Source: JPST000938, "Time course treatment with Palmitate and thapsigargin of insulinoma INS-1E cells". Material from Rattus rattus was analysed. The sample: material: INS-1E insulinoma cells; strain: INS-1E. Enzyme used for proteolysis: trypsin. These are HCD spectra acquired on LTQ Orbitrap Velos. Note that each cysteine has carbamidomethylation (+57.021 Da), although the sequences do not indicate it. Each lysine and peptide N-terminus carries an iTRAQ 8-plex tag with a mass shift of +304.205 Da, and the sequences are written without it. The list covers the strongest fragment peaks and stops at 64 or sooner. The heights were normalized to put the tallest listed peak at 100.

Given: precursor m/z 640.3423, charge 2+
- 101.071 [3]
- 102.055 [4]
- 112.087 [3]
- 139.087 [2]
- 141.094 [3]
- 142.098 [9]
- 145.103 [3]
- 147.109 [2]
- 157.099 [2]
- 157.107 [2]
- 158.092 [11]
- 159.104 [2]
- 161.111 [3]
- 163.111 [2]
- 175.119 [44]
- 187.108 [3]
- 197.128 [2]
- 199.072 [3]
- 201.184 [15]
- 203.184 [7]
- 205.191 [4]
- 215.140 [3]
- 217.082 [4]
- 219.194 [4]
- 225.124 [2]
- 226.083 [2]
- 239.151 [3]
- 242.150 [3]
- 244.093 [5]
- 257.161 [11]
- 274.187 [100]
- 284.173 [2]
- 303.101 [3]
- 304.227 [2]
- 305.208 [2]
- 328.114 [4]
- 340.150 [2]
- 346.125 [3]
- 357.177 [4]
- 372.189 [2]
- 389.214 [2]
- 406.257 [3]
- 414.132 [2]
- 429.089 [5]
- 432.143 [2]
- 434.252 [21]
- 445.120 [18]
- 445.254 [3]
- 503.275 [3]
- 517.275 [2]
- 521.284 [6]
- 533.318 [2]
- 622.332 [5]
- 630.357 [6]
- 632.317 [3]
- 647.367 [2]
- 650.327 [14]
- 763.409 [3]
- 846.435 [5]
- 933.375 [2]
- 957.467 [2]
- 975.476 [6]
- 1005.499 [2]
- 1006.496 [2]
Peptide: ESELQDVR
Confidence: secure
Formula: C46[13C]7H90N15[15N]O20 | Calculated mass: 1278.6722 Da | Precursor error: -1.7 ppm | Explained intensity: 67% | Bonds covered: 7 of 7 | Precursor neutral mass: 1278.670 Da | Stretches of unproven order: none
Annotated peaks:
175.119,y1 +R
274.187,y2 +V
389.214,y3 +D
517.275,y4 +Q
630.357,y5 +L
846.435,y7 +SE
434.252,b1 +E
521.284,b2 +S
650.327,b3 +E
763.409,b4 +L
1006.496,b6 +QD
157.107,y1-H2O
158.092,y1-NH3
257.161,y2-NH3
372.189,y3-NH3
503.275,b2-H2O
632.317,b3-H2O
406.257,a1
622.332,a3
199.072,int SE-H2O
217.082,int SE
242.150,int LQ
244.093,int QD
357.177,int LQD
101.071,Q immonium
102.055,E immonium
112.087,R-NH3 immonium
305.208,tag ion